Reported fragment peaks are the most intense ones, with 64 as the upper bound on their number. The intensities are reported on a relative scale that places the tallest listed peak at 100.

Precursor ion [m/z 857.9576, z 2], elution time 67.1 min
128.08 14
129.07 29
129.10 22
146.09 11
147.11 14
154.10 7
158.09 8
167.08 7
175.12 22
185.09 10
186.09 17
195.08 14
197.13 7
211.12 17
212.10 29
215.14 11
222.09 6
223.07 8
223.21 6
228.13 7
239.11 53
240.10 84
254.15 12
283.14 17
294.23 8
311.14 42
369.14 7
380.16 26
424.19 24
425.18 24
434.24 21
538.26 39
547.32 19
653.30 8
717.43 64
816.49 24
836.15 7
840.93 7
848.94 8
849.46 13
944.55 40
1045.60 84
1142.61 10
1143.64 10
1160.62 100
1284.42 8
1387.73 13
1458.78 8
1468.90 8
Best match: QQANIDTGAVGLITTGR
Chance of being right: 99%
Other candidates: none
Calculated mass: 1713.9010 Da
Explained intensity: 71%
Peaks accounted for:
128.08 14 ?
129.07 29 GA internal
129.10 22 ?
146.09 11 ?
147.11 14 ?
154.10 7 ?
158.09 8 y1-NH3
167.08 7 ?
175.12 22 y1
185.09 10 ?
186.09 17 AN internal
195.08 14 ?
197.13 7 IT-H2O internal
211.12 17 ?
212.10 29 ?
215.14 11 IT internal
222.09 6 ?
223.07 8 ?
223.21 6 ?
228.13 7 NI internal
239.11 53 b2-H2O
240.10 84 b2-NH3
254.15 12 ?
283.14 17 ?
294.23 8 ?
311.14 42 b3-NH3
369.14 7 ?
380.16 26 ?
424.19 24 b4-H2O
425.18 24 b4-NH3
434.24 21 y4
538.26 39 b5-NH3
547.32 19 y5
653.30 8 ?
717.43 64 y7
816.49 24 y8
836.15 7 ?
840.93 7 ?
848.94 8 precursor-H2O++
849.46 13 ?
944.55 40 y10
1045.60 84 y11
1142.61 10 y12-H2O
1143.64 10 ?
1160.62 100 y12
1284.42 8 ?
1387.73 13 ?
1458.78 8 y15
1468.90 8 ?

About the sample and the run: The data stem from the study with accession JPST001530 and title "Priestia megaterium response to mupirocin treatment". Material from Priestia megaterium NBRC 15308 = ATCC 14581 was analysed. Sample details: strain: NBRC 15308 (ATCC 14581). Digest: trypsin. Spectrometer: Q Exactive.